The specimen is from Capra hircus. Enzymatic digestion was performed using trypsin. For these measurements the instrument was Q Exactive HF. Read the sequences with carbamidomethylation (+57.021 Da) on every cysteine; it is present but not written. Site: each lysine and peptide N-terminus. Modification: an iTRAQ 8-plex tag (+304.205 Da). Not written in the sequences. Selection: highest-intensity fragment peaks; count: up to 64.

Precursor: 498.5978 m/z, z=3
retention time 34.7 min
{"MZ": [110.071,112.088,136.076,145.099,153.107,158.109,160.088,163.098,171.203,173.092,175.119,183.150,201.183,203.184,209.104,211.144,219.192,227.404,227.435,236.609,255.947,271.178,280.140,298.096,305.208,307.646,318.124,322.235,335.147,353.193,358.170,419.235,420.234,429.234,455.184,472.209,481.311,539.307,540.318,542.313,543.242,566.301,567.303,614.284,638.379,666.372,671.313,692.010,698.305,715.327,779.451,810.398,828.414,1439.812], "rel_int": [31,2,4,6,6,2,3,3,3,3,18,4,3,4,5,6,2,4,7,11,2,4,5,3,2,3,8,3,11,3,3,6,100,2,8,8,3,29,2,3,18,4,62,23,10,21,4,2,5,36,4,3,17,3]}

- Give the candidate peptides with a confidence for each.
  DFVLTAAHCR
Match probability: 0.99

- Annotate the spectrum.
  y(1) 175.119
y(2) 335.147
y(3) 472.209
y(3)^2 236.609
y(4) 543.242
y(5) 614.284
y(5)^2 307.646
y(6) 715.327
y(6)^2 358.170
y(7) 828.414
b(1) 420.234
b(2) 567.303
b(3) 666.372
b(4) 779.451
y(2)-17 318.124
y(3)-17 455.184
y(6)-17 698.305
y(7)-18 810.398
a(2) 539.307
a(3) 638.379
int(TA) 173.092
int(AH) 209.104
int(AAH) 280.140
int(HC) 298.096
H immonium 110.071
R-17 immonium 112.088

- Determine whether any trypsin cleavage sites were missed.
  No site was missed.